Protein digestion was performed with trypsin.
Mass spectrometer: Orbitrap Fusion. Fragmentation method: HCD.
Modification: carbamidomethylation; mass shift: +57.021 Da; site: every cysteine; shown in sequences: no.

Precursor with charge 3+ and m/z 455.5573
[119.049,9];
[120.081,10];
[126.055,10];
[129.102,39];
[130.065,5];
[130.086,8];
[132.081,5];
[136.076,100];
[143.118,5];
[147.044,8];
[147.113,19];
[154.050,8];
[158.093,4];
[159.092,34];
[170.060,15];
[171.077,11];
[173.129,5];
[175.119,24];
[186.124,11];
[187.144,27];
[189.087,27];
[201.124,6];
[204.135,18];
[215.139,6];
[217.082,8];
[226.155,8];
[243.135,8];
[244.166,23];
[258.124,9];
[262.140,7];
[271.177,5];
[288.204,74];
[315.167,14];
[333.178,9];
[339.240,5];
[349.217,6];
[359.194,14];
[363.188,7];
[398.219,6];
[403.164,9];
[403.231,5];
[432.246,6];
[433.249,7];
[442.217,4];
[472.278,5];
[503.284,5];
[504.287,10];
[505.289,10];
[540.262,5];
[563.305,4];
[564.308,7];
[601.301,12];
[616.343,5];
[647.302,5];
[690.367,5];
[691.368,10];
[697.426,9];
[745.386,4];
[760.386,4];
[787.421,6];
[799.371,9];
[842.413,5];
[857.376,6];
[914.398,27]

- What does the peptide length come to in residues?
  Its length is 11 residues.

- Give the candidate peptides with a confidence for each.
  YGNNRIEDDIR (99%)

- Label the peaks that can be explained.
  175.119 = y1 +R, 288.204 = y2 +I, 403.231 = y3 +D, 647.302 = y5 +ED, 760.386 = y6 +I, 601.301 = y10++, 158.093 = y1-NH3, 271.177 = y2-NH3, 442.217 = int GNNR, 136.076 = immonium Y

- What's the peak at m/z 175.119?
  What appears at m/z 175.119 is y1, namely the last residue (R), charge 1+.

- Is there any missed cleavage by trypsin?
  missed=1; after R5.

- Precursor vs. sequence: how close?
  The calculated value is m/z 455.5566, and the resulting error is +1.5 ppm.

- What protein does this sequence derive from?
  Organic solvent tolerance protein OstA (HMPREF0397_0253, D5RAL8), residues 896 to 906.